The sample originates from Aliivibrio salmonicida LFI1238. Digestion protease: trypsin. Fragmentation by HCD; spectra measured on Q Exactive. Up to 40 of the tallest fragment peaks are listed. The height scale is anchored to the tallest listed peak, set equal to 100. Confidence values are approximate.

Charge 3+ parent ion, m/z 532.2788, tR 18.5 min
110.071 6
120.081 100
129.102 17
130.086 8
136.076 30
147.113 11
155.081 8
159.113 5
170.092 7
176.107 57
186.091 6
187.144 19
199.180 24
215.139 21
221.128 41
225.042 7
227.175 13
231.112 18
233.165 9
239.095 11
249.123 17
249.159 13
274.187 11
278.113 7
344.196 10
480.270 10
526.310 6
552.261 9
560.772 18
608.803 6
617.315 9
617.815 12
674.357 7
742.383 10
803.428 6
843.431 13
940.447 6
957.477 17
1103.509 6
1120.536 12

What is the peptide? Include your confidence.
FTLLYNTSENHKK
Confidence: 0.99
Runners-up: -

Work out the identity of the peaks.
ion	m/z
F immonium	120.081
a2	221.128
Y immonium	136.076
internal LL-CO	199.180
internal TL	215.139
internal TL-CO	187.144
b2-H2O	231.112
y9^2	560.772
b2	249.123
y1-H2O	129.102
y8	957.477
y7	843.431
internal LL	227.175
y9	1120.536
y10^2 iso1	617.815
y1	147.113
y6	742.383
b3-H2O	344.196
y9-NH3^2	552.261
y10^2	617.315
y1-NH3	130.086
internal YN	278.113
H immonium	110.071
y4	526.310
y8-NH3	940.447
y10-NH3^2	608.803
y9-NH3	1103.509

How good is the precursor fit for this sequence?
The error is -0.3 ppm, given a calculated m/z of 532.2790.